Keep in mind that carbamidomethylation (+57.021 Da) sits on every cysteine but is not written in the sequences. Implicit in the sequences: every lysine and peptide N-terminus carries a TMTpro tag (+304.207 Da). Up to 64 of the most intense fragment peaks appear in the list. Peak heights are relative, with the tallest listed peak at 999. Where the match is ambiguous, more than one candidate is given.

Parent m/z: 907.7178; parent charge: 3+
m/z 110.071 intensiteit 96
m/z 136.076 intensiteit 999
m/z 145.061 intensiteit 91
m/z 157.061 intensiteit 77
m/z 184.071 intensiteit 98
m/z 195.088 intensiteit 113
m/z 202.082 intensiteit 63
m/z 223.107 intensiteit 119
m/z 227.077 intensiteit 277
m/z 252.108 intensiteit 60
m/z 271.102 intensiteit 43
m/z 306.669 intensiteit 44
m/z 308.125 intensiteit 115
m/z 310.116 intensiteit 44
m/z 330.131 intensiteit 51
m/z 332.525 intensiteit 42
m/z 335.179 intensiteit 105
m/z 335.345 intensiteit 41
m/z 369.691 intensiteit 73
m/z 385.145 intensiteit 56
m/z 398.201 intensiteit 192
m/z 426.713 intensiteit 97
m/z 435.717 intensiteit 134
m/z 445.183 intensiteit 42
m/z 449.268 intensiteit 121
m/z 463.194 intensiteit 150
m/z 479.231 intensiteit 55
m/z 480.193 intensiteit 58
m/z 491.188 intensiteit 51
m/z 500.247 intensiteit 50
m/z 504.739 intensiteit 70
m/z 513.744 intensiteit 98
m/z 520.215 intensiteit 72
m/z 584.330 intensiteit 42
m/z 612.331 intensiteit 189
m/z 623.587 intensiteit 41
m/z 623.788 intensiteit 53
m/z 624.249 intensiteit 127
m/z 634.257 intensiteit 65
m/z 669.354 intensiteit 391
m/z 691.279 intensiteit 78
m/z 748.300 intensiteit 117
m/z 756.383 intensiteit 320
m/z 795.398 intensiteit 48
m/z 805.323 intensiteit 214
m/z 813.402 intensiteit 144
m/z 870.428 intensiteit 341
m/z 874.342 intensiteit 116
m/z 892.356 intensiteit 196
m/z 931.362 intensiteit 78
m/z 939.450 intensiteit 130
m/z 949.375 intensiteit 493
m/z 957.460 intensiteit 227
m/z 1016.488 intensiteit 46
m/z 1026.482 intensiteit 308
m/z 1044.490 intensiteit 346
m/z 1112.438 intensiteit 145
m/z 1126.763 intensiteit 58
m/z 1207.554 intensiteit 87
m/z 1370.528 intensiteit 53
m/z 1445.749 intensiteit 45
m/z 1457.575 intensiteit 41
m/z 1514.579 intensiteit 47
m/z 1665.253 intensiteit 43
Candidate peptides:
#1 GSYGSGGSSYGSGGGSYGSGGGGGGHGSY [confident]
Modified residues: only the fixed ones; Calculated mass: 2720.1296 Da; Error: +0.7 ppm; Explained intensity: 74%; Bonds covered: 20 of 28; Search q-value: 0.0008; From protein: Keratin, type II cytoskeletal 1 (KRT1, P04264); Organism: Homo sapiens; Cleavage: one end was not made by the enzyme; Order taken from the database: G1-S2, G13-S16, H26-Y29
Ion assignments:
- y4, 463.194
- y5, 520.215
- y7, 634.257
- y8, 691.279
- y9, 748.300
- y10, 805.323
- y11, 892.356
- y12, 949.375
- y13, 1112.438
- y17, 1370.528
- y18, 1457.575
- y19, 1514.579
- b2, 449.268
- b3, 612.331
- b4, 669.354
- b5, 756.383
- b6, 813.402
- b7, 870.428
- b8, 957.460
- b9, 1044.490
- b10, 1207.554
- y3-H2O, 308.125
- y4-H2O, 445.183
- y11-H2O, 874.342
- y12-H2O, 931.362
- b6-H2O, 795.398
- b8-H2O, 939.450
- b9-H2O, 1026.482
- a3, 584.330
- int. GS, 145.061
- int. GSG-H2O, 184.071
- int. GH, 195.088
- int. GSG, 202.082
- int. GGH, 252.108
- H immonium, 110.071
- Y immonium, 136.076

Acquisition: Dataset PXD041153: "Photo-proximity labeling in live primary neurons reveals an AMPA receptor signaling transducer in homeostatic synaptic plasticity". The sample originates from Rattus norvegicus. Photo-proximity labeling with antibody-conjugated flavin photocatalysts was used in live primary rat neurons to biotinylate and recover proteins near the GluA1 subunit of AMPA receptors. Enriched proteins were quantified by TMT multiplexed proteomics to find interactors, leading to a calcium sensor involved in homeostatic plasticity. Experimental condition: material: primary neurons. Digestion: trypsin. Spectrometer: Orbitrap Exploris 480. Charge deconvolution was applied to those fragments whose charge was readable.